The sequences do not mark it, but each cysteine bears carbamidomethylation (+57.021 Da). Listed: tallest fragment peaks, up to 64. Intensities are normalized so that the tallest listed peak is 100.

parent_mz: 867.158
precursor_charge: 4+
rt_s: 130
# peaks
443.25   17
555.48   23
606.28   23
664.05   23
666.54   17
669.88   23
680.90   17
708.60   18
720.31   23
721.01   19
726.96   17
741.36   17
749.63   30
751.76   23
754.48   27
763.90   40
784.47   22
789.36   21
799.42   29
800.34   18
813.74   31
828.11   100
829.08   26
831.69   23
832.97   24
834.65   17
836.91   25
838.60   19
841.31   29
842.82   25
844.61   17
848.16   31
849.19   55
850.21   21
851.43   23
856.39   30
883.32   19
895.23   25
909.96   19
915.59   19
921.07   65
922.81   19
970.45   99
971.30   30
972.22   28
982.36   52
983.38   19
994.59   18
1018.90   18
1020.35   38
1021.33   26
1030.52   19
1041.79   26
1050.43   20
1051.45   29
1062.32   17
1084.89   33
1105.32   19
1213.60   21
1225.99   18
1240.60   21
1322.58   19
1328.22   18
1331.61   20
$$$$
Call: DQVDYM[+15.9949]DVSTQQVVSVGASLIPFLEHDDANR as its M+1 isotope
ID confidence: 0.80
Other possibilities: none of these (prob. 0.20)
Observed mass: 3464.603 Da (M+1 peak)
Ion assignments:
- y7, 856.39
- y10, 1213.60
- y11++, 664.05
- y13++, 763.90
- y15++, 828.11
- y17++, 921.07
- y19++, 1020.35
- y28+++, 1041.79
- b7, 883.32
- b8, 982.36
- b9-H2O, 1051.45
- y14++ or y22+++, 799.42
- b8 13C, 983.38

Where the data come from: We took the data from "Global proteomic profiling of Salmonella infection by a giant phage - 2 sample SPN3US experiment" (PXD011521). Cleavage enzyme: trypsin. MS instrument: LTQ Orbitrap Velos. Fragment m/z values are accurate only to about 0.5.